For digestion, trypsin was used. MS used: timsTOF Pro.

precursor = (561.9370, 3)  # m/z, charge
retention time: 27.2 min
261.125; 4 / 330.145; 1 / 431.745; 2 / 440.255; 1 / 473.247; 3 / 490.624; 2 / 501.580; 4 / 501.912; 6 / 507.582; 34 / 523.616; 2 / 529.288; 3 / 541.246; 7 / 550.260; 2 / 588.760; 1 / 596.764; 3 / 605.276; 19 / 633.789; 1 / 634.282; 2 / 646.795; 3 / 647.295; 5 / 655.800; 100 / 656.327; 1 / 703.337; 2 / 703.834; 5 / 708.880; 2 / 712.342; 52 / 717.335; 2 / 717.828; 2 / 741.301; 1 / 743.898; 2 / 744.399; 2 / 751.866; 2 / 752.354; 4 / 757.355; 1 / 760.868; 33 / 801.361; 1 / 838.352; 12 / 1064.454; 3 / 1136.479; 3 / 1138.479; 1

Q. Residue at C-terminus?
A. Arginine (R).

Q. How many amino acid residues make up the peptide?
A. Its length is 14 residues.

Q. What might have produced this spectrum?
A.
#1 YPITQSRPGC(+71.04)YGDR - confident

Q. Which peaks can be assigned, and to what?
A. y6 741.301, y7 838.352, y9++ 541.246, y10++ 605.276, y11++ 655.800, y12++ 712.342, y13++ 760.868, y13+++ 507.582, b2 261.125, y3-NH3 330.145, y9-NH3 1064.454, y10-NH3++ 596.764, y11-H2O++ 646.795, y12-H2O++ 703.337, y12-NH3++ 703.834, y13-H2O++ 751.866, y13-NH3++ 752.354, TQSR internal 473.247